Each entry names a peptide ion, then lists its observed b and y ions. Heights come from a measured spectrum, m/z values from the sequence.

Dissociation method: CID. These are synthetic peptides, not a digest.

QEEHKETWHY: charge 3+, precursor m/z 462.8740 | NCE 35
182.0812 ... 67 y1
319.1401 ... 20 y2
387.1510 ... 80 b3
391.1774 ... 7 b6²⁺
432.2060 ... 67 y6²⁺
441.7012 ... 40 b7²⁺
500.7354 ... 100 y7²⁺
505.2194 ... 13 y3
565.2567 ... 27 y8²⁺
603.2703 ... 100 b9²⁺
606.2671 ... 33 y4
735.3097 ... 40 y5

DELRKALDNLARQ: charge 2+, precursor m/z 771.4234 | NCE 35
245.0768 ... 1 b2
374.2146 ... 3 y3
487.2987 ... 2 y4
514.2620 ... 8 b4
584.8196 ... 10 b10²⁺
592.8466 ... 3 y10²⁺
601.3416 ... 87 y5
642.3569 ... 4 b5
649.3886 ... 80 y11²⁺
698.3888 ... 25 b12²⁺
713.9099 ... 100 y12²⁺
716.3686 ... 6 y6
826.4781 ... 13 b7
829.4526 ... 5 y7
900.4897 ... 13 y8
941.5051 ... 74 b8
1028.5847 ... 17 y9
1055.5480 ... 2 b9
1168.6321 ... 2 b10
1239.6692 ... 3 b11

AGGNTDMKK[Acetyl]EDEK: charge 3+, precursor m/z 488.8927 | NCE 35
186.0873 ... 1 b3
276.1554 ... 14 y2
300.1302 ... 2 b4
409.7163 ... 2 y6²⁺
473.2266 ... 2 b9²⁺
475.2366 ... 34 y7²⁺
516.2049 ... 7 b6
520.2249 ... 1 y4
532.7501 ... 7 y8²⁺
583.2739 ... 6 y9²⁺
595.2614 ... 25 b11²⁺
640.2953 ... 12 y10²⁺
647.2454 ... 1 b7
659.7827 ... 11 b12²⁺
668.8061 ... 100 y11²⁺
690.3304 ... 2 y5
697.3168 ... 93 y12²⁺

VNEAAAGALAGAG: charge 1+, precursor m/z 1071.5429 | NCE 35
516.2776 ... 1 y7
587.3148 ... 2 y8
658.3519 ... 2 y9
684.3311 ... 6 b8
797.4152 ... 15 b9
868.4523 ... 33 b10
925.4738 ... 24 b11
996.5109 ... 100 b12

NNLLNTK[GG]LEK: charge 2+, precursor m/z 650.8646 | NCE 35
229.0931 ... 36 b2
276.1554 ... 10 y2
342.1772 ... 78 b3
389.2395 ... 17 y3
455.2613 ... 17 b4
456.7485 ... 8 b7²⁺
480.2797 ... 2 y7²⁺
536.8217 ... 19 y8²⁺
569.3042 ... 8 b5
577.8118 ... 7 b9²⁺
593.8431 ... 58 y9²⁺
631.3774 ... 15 y4
670.3519 ... 3 b6
732.4250 ... 29 y5
846.4680 ... 96 y6
912.4897 ... 10 b7
959.5520 ... 100 y7
1025.5739 ... 11 b8
1072.6361 ... 31 y8
1154.6165 ... 16 b9

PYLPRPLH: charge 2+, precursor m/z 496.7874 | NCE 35
156.0768 ... 13 y1
261.1234 ... 53 b2
261.6610 ... 8 y4²⁺
269.1608 ... 2 y2
366.2136 ... 4 y3
366.7294 ... 10 y6²⁺
374.2074 ... 34 b3
419.2527 ... 3 b7²⁺
448.2610 ... 5 y7²⁺
471.2602 ... 2 b4
522.3147 ... 2 y4
619.3674 ... 100 y5
627.3613 ... 4 b5
732.4515 ... 40 y6
837.4981 ... 17 b7
895.5148 ... 5 y7

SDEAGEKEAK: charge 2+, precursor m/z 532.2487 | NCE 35
203.0663 ... 22 b2
218.1499 ... 54 y2
331.1794 ... 3 y6²⁺
332.1089 ... 16 b3
347.1925 ... 7 y3
359.1561 ... 3 b7²⁺
366.6980 ... 20 y7²⁺
403.1460 ... 12 b4
423.6774 ... 3 b8²⁺
431.2193 ... 100 y8²⁺
459.1960 ... 2 b9²⁺
460.1674 ... 11 b5
475.2875 ... 30 y4
488.7327 ... 24 y9²⁺
589.2100 ... 17 b6
604.3301 ... 14 y5
661.3515 ... 71 y6
717.3050 ... 8 b7
732.3887 ... 54 y7
846.3476 ... 92 b8
861.4312 ... 16 y8
917.3847 ... 16 b9

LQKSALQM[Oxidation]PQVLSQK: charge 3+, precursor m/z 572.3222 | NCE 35
242.1499 ... 15 b2
275.1714 ... 2 y2
321.2027 ... 1 b6²⁺
362.2034 ... 21 y3
370.2449 ... 5 b3
385.2320 ... 8 b7²⁺
400.2372 ... 52 y7²⁺
457.2769 ... 4 b4
458.7497 ... 29 b8²⁺
473.7549 ... 24 y8²⁺
475.2875 ... 18 y4
507.2761 ... 3 b9²⁺
528.3140 ... 10 b5
537.7842 ... 16 y9²⁺
594.3263 ... 6 y10²⁺
620.8395 ... 12 b11²⁺
629.8448 ... 2 y11²⁺
641.3981 ... 10 b6
673.3608 ... 6 y12²⁺
677.3816 ... 10 b12²⁺
702.4145 ... 5 y6
720.8976 ... 4 b13²⁺
737.4083 ... 92 y13²⁺
769.4567 ... 11 b7
784.9269 ... 4 b14²⁺
799.4672 ... 100 y7
801.4376 ... 24 y14²⁺
916.4921 ... 17 b8
946.5026 ... 11 y8

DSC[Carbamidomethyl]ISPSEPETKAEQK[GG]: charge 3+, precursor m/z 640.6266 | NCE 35
363.0969 ... 7 b3
476.1810 ... 5 b4
522.7697 ... 9 y8²⁺
563.2130 ... 3 b5
587.2910 ... 1 y9²⁺
679.3333 ... 18 y11²⁺
722.8494 ... 100 y12²⁺
779.3914 ... 27 y13²⁺
859.4067 ... 8 y14²⁺
1044.5320 ... 2 y8

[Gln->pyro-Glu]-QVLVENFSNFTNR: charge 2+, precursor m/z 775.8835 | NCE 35
289.1619 ... 14 y2
324.1918 ... 24 b3
369.6801 ... 9 y6²⁺
390.2096 ... 49 y3
423.2602 ... 62 b4
443.2143 ... 7 y7²⁺
500.2358 ... 8 y8²⁺
537.2780 ... 66 y4
552.3028 ... 33 b5
564.7571 ... 23 y9²⁺
614.2913 ... 52 y10²⁺
651.3209 ... 60 y5
666.3457 ... 25 b6
670.8333 ... 69 y11²⁺
720.3675 ... 97 y12²⁺
738.3529 ... 96 y6
813.4141 ... 94 b7
885.4213 ... 59 y7
900.4462 ... 37 b8
999.4643 ... 69 y8
1014.4891 ... 15 b9
1128.5068 ... 100 y9
1161.5575 ... 53 b10
1227.5753 ... 3 y10
1262.6052 ... 16 b11
1340.6593 ... 2 y11
1376.6481 ... 8 b12